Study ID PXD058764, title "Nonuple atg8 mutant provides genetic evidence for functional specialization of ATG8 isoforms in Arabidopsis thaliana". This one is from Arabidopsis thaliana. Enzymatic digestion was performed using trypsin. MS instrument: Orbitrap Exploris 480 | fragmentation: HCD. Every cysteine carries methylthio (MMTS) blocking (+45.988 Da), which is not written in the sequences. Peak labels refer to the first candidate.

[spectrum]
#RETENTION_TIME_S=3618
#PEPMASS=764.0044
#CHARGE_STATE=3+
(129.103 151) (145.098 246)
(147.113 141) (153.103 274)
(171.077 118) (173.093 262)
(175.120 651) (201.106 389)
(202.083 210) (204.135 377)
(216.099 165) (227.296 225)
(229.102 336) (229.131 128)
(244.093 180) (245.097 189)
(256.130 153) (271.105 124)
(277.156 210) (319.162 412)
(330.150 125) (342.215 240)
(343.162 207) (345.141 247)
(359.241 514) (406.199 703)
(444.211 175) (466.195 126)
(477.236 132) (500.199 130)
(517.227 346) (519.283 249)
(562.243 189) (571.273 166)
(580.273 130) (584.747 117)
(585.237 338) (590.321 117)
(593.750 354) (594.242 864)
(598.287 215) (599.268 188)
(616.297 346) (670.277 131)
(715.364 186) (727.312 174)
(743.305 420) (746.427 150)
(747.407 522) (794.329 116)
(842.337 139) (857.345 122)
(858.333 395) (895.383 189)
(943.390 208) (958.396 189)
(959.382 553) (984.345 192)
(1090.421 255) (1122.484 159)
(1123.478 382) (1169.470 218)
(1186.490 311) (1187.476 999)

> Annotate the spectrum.
* 129.103 = y1-H2O
* 145.098 = a2
* 147.113 = y1
* 173.093 = b2
* 204.135 = y2
* 256.130 = b3-H2O
* 319.162 = y3
* 330.150 = internal TPM
* 343.162 = internal NEV
* 345.141 = internal TNE
* 444.211 = internal TNEV
* 466.195 = y4
* 500.199 = b5-NH3
* 517.227 = b5
* 584.747 = y11-H2O^2
* 585.237 = y11-NH3^2
* 593.750 = y11^2
* 598.287 = b6-H2O
* 599.268 = b6-NH3
* 616.297 = b6
* 715.364 = b7
* 743.305 = y7
* 857.345 = y8
* 958.396 = y9
* 1169.470 = y11-NH3
* 1186.490 = y11

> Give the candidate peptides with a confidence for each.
{"ATTNEVVSNSTPMTNGGYM[Oxidation]N[Deamidated]GK": "confident"}

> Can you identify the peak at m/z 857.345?
Identity of m/z 857.345: y8 - the last 8 residues (NGGYMNGK), charge 1+.

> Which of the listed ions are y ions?
y1, y2, y3, y4, y7, y8, y9 and y11.

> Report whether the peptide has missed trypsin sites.
It has none.